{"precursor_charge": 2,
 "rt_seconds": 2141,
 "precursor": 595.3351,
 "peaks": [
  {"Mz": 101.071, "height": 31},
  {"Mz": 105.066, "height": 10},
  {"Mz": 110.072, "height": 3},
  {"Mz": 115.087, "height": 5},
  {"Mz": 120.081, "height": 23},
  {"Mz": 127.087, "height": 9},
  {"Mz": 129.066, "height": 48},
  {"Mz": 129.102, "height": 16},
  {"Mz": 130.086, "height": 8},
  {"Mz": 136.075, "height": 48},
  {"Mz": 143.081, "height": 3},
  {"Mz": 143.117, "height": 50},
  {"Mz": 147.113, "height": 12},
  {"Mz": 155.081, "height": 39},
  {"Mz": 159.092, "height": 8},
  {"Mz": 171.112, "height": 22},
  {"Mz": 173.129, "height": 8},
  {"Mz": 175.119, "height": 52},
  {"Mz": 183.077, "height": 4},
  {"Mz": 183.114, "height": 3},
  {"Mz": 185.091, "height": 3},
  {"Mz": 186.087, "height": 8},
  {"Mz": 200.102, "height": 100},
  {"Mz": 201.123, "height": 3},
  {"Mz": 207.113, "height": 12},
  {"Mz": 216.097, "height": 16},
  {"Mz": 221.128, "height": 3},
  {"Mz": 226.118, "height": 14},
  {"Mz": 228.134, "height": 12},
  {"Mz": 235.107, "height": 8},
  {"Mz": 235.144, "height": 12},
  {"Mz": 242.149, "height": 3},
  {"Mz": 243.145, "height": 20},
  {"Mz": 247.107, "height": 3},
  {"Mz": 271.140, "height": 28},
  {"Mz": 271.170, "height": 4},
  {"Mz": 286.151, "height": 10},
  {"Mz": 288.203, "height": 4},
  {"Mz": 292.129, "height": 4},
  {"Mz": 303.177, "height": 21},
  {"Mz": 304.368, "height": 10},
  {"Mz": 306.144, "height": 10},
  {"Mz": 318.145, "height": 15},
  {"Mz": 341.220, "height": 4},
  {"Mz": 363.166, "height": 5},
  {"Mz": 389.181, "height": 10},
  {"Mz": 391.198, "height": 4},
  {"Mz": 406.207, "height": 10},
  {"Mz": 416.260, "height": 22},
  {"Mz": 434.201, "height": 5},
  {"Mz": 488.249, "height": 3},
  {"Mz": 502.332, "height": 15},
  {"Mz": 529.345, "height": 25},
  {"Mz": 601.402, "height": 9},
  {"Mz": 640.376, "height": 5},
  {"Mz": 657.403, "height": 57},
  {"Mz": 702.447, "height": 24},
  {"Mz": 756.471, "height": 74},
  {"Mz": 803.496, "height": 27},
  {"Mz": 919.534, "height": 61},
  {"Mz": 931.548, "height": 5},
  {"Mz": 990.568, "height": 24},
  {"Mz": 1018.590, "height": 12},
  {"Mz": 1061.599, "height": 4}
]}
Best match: GAAAYVQLIQR (confident, 99%)
Modifications: none; Formula: C53H88N16O15; Monoisotopic mass: 1188.6615 Da; Share of listed intensity explained: 62%; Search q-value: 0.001; Observed mass: 1188.656 Da
What each peak is: a2 at 101.071 | int(AA-CO) at 115.087 | b2 at 129.066 | imm. Y at 136.075 | int(AA) at 143.081 | y1 at 175.119 | b3 at 200.102 | int(AY-CO) at 207.113 | int(VQ) at 228.134 | int(AY) at 235.107 | int(QL) at 242.149 | a4 at 243.145 | b4 at 271.140 | y2-NH3 at 286.151 | y2 at 303.177 | int(AAY) at 306.144 | int(VQL) at 341.220 | int(YVQ) at 391.198 | a5 at 406.207 | y3 at 416.260 | b5 at 434.201 | y4 at 529.345 | y5-NH3 at 640.376 | y5 at 657.403 | y6 at 756.471 | y7 at 919.534 | y8 at 990.568 | y9 at 1061.599

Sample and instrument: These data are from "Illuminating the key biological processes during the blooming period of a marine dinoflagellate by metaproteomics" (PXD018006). The sample was obtained from Prorocentrum donghaiense. The sample: material: cells (field phytoplankton); setting: coastal sea, dinoflagellate bloom area; extract: tryptic peptides, high-pH reversed-phase fraction. The enzyme used for digestion was trypsin. Which instrument and fragmentation? Q Exactive HF and HCD.